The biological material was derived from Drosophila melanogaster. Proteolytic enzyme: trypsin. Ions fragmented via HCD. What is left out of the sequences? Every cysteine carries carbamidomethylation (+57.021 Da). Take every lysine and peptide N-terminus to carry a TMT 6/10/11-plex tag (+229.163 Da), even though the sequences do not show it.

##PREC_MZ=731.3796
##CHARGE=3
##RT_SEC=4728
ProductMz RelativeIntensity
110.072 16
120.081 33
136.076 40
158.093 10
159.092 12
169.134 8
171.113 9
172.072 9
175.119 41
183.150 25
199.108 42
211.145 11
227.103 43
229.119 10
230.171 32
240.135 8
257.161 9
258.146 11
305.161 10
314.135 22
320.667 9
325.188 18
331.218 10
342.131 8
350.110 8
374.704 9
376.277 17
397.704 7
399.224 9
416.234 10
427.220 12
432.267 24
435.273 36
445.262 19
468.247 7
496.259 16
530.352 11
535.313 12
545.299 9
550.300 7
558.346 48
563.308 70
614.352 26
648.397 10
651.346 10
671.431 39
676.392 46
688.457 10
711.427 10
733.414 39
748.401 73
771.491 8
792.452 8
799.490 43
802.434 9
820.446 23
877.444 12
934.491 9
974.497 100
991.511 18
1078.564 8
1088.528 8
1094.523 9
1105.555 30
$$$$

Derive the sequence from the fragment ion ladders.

With m/z 731.3796 and charge 3+, the precursor has a neutral mass of 2191.117 Da.

With water plus a proton (19.018) as the starting point, the y ladder from the C-terminus reads:
y1 175.119: +156.101 = R
y3 435.273: +260.154 = a mass that would fit F + L/I
y4 550.300: +115.027 = D
y5 651.346: +101.046 = T
y6 748.401: +97.055 = P
y7 877.444: +129.043 = E
y8 974.497: +97.053 = P
What remains between the final y ion and the whole peptide (MH+)? 1217.63 = a gap that this step does not resolve

Take a proton (1.007) as the start and read the b series from the N-terminus:
b1 331.218: +330.211 = T with the terminal +229.16
b2 432.267: +101.049 = T
b3 563.308: +131.041 = M
b4 676.392: +113.084 = L/I
b5 733.414: +57.022 = G
b6 820.446: +87.032 = S
b7 934.491: +114.045 = N
b8 991.511: +57.020 = G
b9 1105.555: +114.044 = N

The complement of y 974.497 lies 113.08 from b 1105.555: L/I

These steps get as far as TTMLGSNGNLPEPTD<gap 260.154>R, leaving the gaps open. Leu and Ile weigh the same, so both are written L.

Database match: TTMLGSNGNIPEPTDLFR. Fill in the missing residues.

The gap of 260.154 is LF, calculated 260.152.
Peptide mass: 2191.115 Da (calculated).

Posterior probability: 99%
Identified fragments: F immonium at 120.081, y1-NH3 at 158.093, int(LG) at 171.113, int(NG) at 172.072, y1 at 175.119, int(IP-CO) at 183.150, int(PT) at 199.108, int(IP) at 211.145, int(PE) at 227.103, int(DL) at 229.119, whole tag at 230.171, int(LGS-H2O) at 240.135, int(LGS) at 258.146, y2-NH3 at 305.161, int(PTD) at 314.135, int(NIP) at 325.188, b1 at 331.218, y6²⁺ at 374.704, int(PTDL) at 427.220, b2 at 432.267, y3 at 435.273, a3 at 535.313, b3-H2O at 545.299, y4 at 550.300, b3 at 563.308, a4 at 648.397, y5 at 651.346, b4 at 676.392, b5 at 733.414, y6 at 748.401, a6 at 792.452, b6-H2O at 802.434, b6 at 820.446, y7 at 877.444, b7 at 934.491, y8 at 974.497, b8 at 991.511, b9-NH3 at 1088.528, b9 at 1105.555